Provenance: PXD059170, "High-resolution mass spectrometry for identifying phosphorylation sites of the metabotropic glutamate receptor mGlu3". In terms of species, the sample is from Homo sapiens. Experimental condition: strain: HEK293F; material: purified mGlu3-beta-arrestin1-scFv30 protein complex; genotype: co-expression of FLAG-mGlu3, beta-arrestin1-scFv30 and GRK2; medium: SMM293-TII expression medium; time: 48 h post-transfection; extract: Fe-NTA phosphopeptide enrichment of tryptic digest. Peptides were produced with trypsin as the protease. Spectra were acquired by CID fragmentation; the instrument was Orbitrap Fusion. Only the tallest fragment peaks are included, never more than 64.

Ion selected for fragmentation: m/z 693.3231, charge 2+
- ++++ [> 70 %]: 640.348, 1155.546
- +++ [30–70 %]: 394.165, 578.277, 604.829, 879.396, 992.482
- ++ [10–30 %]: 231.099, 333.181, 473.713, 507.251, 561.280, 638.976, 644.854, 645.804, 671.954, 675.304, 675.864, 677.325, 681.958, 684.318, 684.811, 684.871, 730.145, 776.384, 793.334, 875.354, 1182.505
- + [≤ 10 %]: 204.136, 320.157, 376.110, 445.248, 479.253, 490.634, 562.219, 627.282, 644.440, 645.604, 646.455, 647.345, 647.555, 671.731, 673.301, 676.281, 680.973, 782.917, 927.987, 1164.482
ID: TEYLCENSLEGK
Confidence: secure, 99%
Formula: C58H92N14O23S; Error: +9.8 ppm; Matched intensity: 46%; Backbone bonds with an ion: 7 of 11; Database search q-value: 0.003; Taxon: Homo sapiens; Order not fixed by the main ion series: T1-E2, N7-L9, G11-K12
Matched peaks:
y2	204.136
b2	231.099
y3	333.181
b3	394.165
a4	479.253
b4	507.251
y10 2+	578.277
y6	647.345
prec-H2O 2+	684.318
prec-NH3 2+	684.811
y7	776.384
y8	879.396
y9	992.482
y10	1155.546
b10	1182.505